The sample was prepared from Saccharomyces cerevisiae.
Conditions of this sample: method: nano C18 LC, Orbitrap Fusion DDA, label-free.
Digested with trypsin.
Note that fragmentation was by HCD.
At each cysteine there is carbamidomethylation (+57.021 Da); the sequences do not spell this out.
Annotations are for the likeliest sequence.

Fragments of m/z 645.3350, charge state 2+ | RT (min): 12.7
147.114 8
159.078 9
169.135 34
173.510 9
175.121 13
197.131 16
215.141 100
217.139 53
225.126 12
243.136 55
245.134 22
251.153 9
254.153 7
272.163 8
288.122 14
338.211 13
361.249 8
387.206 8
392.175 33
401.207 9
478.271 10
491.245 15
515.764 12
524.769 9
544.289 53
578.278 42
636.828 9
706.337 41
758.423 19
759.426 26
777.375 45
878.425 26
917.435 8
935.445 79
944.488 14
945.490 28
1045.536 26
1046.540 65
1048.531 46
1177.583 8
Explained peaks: y1 +R at 175.121, y5 at 544.289, y7 +LT at 758.423, y9 +GE at 944.488, y10 +T at 1045.536, b2 +IM at 245.134, a2 at 217.139, precursor-17^2 at 636.828, TGE internal at 288.122, TGEL internal at 401.207
Likeliest peptide: IMTGELTPQSGR [0.90]
Mods: none
Molecular formula: C53H92N16O19S
Theoretical neutral mass: 1288.6445 Da
Share of listed intensity explained: 23%
From protein: ABC transporter ATP-binding protein ARB1 (ARB1, P40024)
Location: 440-451
Protein's organism: Saccharomyces cerevisiae
Residues the ladder does not order: I1-M2, G4-E5, L6-T7, P8-G11